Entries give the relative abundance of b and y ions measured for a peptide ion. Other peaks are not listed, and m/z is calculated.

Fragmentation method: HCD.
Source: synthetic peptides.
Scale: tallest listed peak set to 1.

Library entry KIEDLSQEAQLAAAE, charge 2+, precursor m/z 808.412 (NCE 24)
mz = 1468.764; y = 0.016; assignment = b14
mz = 1397.727; y = 0.159; assignment = b13
mz = 1326.690; y = 0.276; assignment = b12
mz = 1255.653; y = 0.239; assignment = b11
mz = 1142.569; y = 0.399; assignment = b10
mz = 1017.485; y = 0.032; assignment = y10
mz = 1014.510; y = 0.177; assignment = b9
mz = 943.473; y = 0.140; assignment = b8
mz = 930.453; y = 0.019; assignment = y9
mz = 814.430; y = 0.094; assignment = b7
mz = 802.394; y = 0.019; assignment = y8
mz = 734.886; y = 0.295; assignment = b14++
mz = 699.367; y = 0.777; assignment = b13++
mz = 686.372; y = 0.092; assignment = b6
mz = 673.352; y = 0.044; assignment = y7
mz = 663.849; y = 1.000; assignment = b12++
mz = 628.330; y = 0.784; assignment = b11++
mz = 602.314; y = 0.076; assignment = y6
mz = 599.340; y = 0.209; assignment = b5
mz = 571.788; y = 0.497; assignment = b10++
mz = 507.759; y = 0.116; assignment = b9++
mz = 486.256; y = 0.058; assignment = b4
mz = 474.256; y = 0.130; assignment = y5
mz = 472.240; y = 0.039; assignment = b8++
mz = 371.229; y = 0.076; assignment = b3
mz = 361.172; y = 0.236; assignment = y4
mz = 290.135; y = 0.306; assignment = y3
mz = 242.186; y = 0.027; assignment = b2
mz = 219.098; y = 0.562; assignment = y2
mz = 148.060; y = 0.279; assignment = y1

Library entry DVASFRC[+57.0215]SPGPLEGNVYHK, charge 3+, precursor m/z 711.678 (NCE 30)
mz = 1210.621; y = 0.095; assignment = y11
mz = 1113.569; y = 0.159; assignment = y10
mz = 1077.478; y = 0.458; assignment = b10
mz = 1056.547; y = 0.110; assignment = y9
mz = 959.965; y = 1.000; assignment = y17++
mz = 959.495; y = 0.159; assignment = y8
mz = 925.431; y = 0.294; assignment = b17++
mz = 924.446; y = 0.575; assignment = y16++
mz = 923.404; y = 0.296; assignment = b8
mz = 880.930; y = 0.152; assignment = y15++
mz = 846.410; y = 0.334; assignment = y7
mz = 807.396; y = 0.067; assignment = y14++
mz = 717.368; y = 0.369; assignment = y6
mz = 660.346; y = 0.072; assignment = y5
mz = 605.814; y = 0.187; assignment = y11++
mz = 546.303; y = 0.044; assignment = y4
mz = 528.777; y = 0.367; assignment = y9++
mz = 462.206; y = 0.093; assignment = b8++
mz = 447.235; y = 0.137; assignment = y3
mz = 286.140; y = 0.142; assignment = b3
mz = 284.172; y = 0.274; assignment = y2
mz = 215.103; y = 0.623; assignment = b2
mz = 147.113; y = 0.207; assignment = y1

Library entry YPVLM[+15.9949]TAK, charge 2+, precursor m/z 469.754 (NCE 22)
mz = 792.396; y = 0.017; assignment = b7
mz = 775.438; y = 0.229; assignment = y7
mz = 721.359; y = 0.008; assignment = b6
mz = 678.385; y = 0.336; assignment = y6
mz = 620.311; y = 0.006; assignment = b5
mz = 579.317; y = 0.133; assignment = y5
mz = 473.276; y = 0.004; assignment = b4
mz = 466.233; y = 0.038; assignment = y4
mz = 388.223; y = 1.000; assignment = y7++
mz = 360.192; y = 0.040; assignment = b3
mz = 339.696; y = 0.037; assignment = y6++
mz = 319.198; y = 0.009; assignment = y3
mz = 261.123; y = 0.133; assignment = b2
mz = 218.150; y = 0.003; assignment = y2
mz = 147.113; y = 0.022; assignment = y1